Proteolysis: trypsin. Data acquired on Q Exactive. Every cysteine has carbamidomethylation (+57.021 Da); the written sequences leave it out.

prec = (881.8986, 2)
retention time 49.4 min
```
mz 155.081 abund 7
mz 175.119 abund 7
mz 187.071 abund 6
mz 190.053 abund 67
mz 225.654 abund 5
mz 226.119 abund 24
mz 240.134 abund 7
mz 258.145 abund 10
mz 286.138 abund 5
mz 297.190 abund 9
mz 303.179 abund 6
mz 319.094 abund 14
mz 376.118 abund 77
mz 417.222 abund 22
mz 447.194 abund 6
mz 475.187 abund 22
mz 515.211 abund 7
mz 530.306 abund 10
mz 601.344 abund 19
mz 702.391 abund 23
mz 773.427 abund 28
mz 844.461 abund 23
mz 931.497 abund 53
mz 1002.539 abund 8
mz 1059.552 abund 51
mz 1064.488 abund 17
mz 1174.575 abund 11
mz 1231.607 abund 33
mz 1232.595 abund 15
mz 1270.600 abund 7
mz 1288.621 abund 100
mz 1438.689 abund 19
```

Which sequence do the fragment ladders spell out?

The precursor ion at m/z 881.8986 carries charge 2+, so its neutral mass is 1761.783 Da.

The y ladder begins at 19.018 (water plus a proton) and is read from the C-terminus:
y1 175.119: +156.101 = R
y2 303.179: +128.060 = Q
y3 417.222: +114.043 = N
y4 530.306: +113.084 = L/I
y5 601.344: +71.038 = A
y6 702.391: +101.047 = T
y7 773.427: +71.036 = A
y8 844.461: +71.034 = A
y9 931.497: +87.036 = S
y10 1002.539: +71.042 = A
y11 1059.552: +57.013 = G
y12 1174.575: +115.023 = D
y13 1231.607: +57.032 = G
y14 1288.621: +57.014 = G
Gap between the last y ion and the whole peptide (MH+): 474.17 = residues not identified by this step

b series | from N-terminus | start H+ (1.007):
b1 190.053: +189.046 = M(+15.99) with the terminal +42.01
b2 319.094: +129.041 = E
b3 376.118: +57.024 = G
b4 475.187: +99.069 = V

It matches (+42.01)-M(+15.99)EGVGGDGASAATALNQR, which is 1761.795 Da by calculation. The steps do not tell L from I, so the letters chosen there are not shown by the ladders.

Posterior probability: 90%
Peak assignments:
* 175.119 = y(1)
* 187.071 = internal EG
* 190.053 = b(1)
* 286.138 = internal EGV
* 303.179 = y(2)
* 319.094 = b(2)
* 376.118 = b(3)
* 417.222 = y(3)
* 447.194 = a(4)
* 475.187 = b(4)
* 530.306 = y(4)
* 601.344 = y(5)
* 702.391 = y(6)
* 773.427 = y(7)
* 844.461 = y(8)
* 931.497 = y(9)
* 1002.539 = y(10)
* 1059.552 = y(11)
* 1174.575 = y(12)
* 1231.607 = y(13)
* 1270.600 = y(14)-H2O
* 1288.621 = y(14)